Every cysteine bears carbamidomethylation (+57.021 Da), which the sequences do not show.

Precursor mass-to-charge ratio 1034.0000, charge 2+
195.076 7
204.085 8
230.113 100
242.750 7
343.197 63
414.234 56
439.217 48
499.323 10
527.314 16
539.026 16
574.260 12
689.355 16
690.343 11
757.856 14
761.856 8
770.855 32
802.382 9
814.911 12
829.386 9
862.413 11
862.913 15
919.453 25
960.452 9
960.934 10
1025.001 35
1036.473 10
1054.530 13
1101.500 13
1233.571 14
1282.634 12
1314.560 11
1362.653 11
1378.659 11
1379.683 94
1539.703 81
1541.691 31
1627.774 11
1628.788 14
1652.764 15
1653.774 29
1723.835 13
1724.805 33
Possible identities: {"TQIAICPNNHEVHIYEK with an M+1 precursor": "probable, 85%"}
Modified residues: only the fixed ones; Elemental formula: C90H140N26O28S; Cleavages seen: 11 of 16; Taxon: Homo sapiens; Measured neutral mass: 2065.985 Da (M+1 peak); Order taken from the database: T1-Q2, H10-V12, Y15-E16
Annotated peaks:
y3: 439.217
y5: 689.355
y8: 1054.530
y10: 1282.634
y11: 1379.683
y11^2: 690.343
y12: 1539.703
y13: 1652.764
y14: 1723.835
y14^2: 862.413
b2: 230.113
b3: 343.197
b4: 414.234
b5: 527.314
b13^2: 757.856
b14: 1627.774
b16^2: 960.452
y11-17: 1362.653
y12-17^2: 761.856
a5: 499.323
precursor-17^2: 1025.001
y14^2 iso1: 862.913
b14 iso1: 1628.788
y13 iso1: 1653.774

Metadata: Sample source (organism): Homo sapiens. Recorded for this sample: material: exosomes (extracellular vesicles) from AML blasts; clinical group: acute myeloid leukemia; method: LC-MS/MS, Q Exactive. Proteolysis was carried out with trypsin. Fragmentation type: HCD.